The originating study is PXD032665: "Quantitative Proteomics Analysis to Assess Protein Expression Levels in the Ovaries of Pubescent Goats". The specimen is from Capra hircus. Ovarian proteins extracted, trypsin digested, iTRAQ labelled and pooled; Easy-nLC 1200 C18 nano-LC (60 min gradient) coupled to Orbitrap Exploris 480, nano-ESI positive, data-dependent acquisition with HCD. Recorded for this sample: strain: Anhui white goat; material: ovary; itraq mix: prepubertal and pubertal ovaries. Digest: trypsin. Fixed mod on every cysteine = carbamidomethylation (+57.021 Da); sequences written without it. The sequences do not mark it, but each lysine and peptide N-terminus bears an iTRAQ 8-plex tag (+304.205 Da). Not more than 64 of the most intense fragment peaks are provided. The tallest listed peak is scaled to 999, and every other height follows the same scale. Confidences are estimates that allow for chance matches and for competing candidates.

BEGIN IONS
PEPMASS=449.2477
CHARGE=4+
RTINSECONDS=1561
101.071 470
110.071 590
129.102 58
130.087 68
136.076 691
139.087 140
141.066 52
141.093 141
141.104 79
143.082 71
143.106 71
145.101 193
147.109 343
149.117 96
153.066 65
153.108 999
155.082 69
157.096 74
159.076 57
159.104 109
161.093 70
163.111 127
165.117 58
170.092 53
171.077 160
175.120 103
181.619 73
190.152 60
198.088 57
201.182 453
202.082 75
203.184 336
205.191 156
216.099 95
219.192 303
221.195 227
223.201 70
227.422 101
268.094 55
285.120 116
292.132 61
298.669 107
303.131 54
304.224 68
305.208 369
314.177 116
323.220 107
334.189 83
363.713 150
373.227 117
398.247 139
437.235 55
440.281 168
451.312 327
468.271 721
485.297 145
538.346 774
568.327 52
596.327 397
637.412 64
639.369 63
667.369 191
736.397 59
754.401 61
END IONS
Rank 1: YQASTSNTVSK
Probability: 99%
Formula: C63[13C]14H128N20[15N]2O26
Precursor error: -9.1 ppm
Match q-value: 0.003
Neutral mass: 1792.962 Da
Identified fragments:
451.31,y1
538.35,y2
637.41,y3
468.27,b1
596.33,b2
667.37,b3
754.40,b4
736.40,b4-H2O
440.28,a1
568.33,a2
639.37,a3
101.07,imm(Q)
136.08,imm(Y)
305.21,tag ion